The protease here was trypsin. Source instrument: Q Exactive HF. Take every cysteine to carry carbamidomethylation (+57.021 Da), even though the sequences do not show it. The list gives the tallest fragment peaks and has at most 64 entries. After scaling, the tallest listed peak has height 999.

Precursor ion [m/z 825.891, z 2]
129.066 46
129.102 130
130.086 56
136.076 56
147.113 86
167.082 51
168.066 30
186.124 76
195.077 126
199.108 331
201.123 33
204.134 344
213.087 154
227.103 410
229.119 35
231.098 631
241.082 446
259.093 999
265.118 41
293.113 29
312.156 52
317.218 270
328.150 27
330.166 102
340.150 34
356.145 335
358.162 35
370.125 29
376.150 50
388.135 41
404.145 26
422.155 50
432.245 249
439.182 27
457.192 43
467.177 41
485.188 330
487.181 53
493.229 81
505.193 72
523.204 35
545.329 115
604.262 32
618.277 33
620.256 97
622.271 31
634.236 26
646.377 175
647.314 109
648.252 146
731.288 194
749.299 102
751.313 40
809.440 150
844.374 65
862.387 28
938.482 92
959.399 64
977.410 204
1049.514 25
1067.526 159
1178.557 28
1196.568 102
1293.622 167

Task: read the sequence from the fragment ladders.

Precursor neutral mass is 1649.767 Da (m/z 825.891, charge state 2+).

y ions read from the C-terminal end; the starting point is water plus a proton (19.018):
y1 147.113: +128.095 = K
y2 204.134: +57.021 = G
y3 317.218: +113.084 = L/I
y4 432.245: +115.027 = D
y5 545.329: +113.084 = L/I
y6 646.377: +101.048 = T
y7 809.440: +163.063 = Y
y8 938.482: +129.042 = E
y9 1067.526: +129.044 = E
y10 1196.568: +129.042 = E
y11 1293.622: +97.054 = P
What remains between the final y ion and the whole peptide (MH+)? 357.15 = a gap, not read here

b series read N-terminus first; origin at a proton (1.007):
b2 259.093: +258.086 = maybe E + E
b3 358.162: +99.069 = V

Putting the steps together: [258.086]VPEEEYTLDLGK. This is not a full sequence. Each L may be isoleucine.

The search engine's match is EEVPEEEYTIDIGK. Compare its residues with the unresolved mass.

EE weighs 258.085, for the gap of 258.086.
Its calculated mass is 1649.767 Da, and the precursor gives 1649.767.

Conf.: 99%
Ions assigned:
m/z 259.093: b2
m/z 231.098: a2
m/z 241.082: b2-H2O
m/z 227.103: internal PE
m/z 204.134: y2
m/z 356.145: internal PEE
m/z 199.108: internal PE-CO
m/z 485.188: internal PEEE
m/z 317.218: y3
m/z 432.245: y4
m/z 646.377: y6
m/z 1293.622: y11
m/z 1067.526: y9
m/z 809.440: y7
m/z 648.252: internal PEEEY
m/z 129.102: y1-H2O
m/z 545.329: y5
m/z 647.314: y11^2+
m/z 749.299: internal PEEEYT
m/z 330.166: a3
m/z 1196.568: y10
m/z 938.482: y8
m/z 147.113: y1
m/z 493.229: internal YTID
m/z 186.124: y2-H2O
m/z 136.076: immonium Y
m/z 130.086: y1-NH3
m/z 422.155: internal EEY
m/z 388.135: internal EEE
m/z 265.118: internal YT
m/z 358.162: b3
m/z 229.119: internal EV
m/z 523.204: internal EEYT
m/z 340.150: b3-H2O
m/z 201.123: internal EV-CO
m/z 293.113: internal EY
m/z 370.125: internal EEE-H2O
m/z 1178.557: y10-H2O
m/z 404.145: internal EEY-H2O
m/z 1049.514: y9-H2O